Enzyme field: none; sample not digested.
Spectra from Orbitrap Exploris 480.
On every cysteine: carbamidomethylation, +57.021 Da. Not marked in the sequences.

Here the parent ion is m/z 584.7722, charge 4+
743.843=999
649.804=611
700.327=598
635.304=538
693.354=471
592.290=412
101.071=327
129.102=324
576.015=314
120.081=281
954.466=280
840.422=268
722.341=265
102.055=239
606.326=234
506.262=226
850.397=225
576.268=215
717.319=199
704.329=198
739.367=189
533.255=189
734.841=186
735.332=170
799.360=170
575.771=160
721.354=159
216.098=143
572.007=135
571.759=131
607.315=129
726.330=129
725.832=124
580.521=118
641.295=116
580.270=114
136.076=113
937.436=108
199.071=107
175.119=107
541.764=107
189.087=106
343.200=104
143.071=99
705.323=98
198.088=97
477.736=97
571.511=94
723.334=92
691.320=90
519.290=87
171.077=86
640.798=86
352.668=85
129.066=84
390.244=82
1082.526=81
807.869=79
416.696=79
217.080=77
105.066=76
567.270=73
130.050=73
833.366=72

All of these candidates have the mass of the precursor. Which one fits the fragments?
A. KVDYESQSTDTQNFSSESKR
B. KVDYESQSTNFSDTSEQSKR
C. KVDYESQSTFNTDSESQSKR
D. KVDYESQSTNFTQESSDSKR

A

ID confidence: 99%
Ions assigned: immonium Q at 101.07, immonium E at 102.06, immonium F at 120.08, immonium Y at 136.08, internal-ST-H2O at 171.08, y1 at 175.12, internal-ST at 189.09, internal-SQ-H2O at 198.09, internal-ES-H2O at 199.07, internal-SQ at 216.10, internal-ES at 217.08, b3 at 343.20, b6-H2O++ at 352.67, y3 at 390.24, b7-H2O++ at 416.70, y8++ at 477.74, b4 at 506.26, y4 at 519.29, y9-NH3++ at 533.26, y9++ at 541.76, precursor-H2O++++ at 580.27, precursor-NH3++++ at 580.52, y10++ at 592.29, y5 at 606.33, b5 at 635.30, y11-H2O++ at 640.80, y11-NH3++ at 641.30, y11++ at 649.80, y12-H2O++ at 691.32, y6 at 693.35, y12++ at 700.33, b6-H2O at 704.33, b6 at 722.34, y13-H2O++ at 734.84, y13-NH3++ at 735.33, y13++ at 743.84, y14-NH3++ at 799.36, y14++ at 807.87, b7-NH3 at 833.37, y7 at 840.42, b7 at 850.40, b8 at 937.44, y8 at 954.47, y9 at 1082.53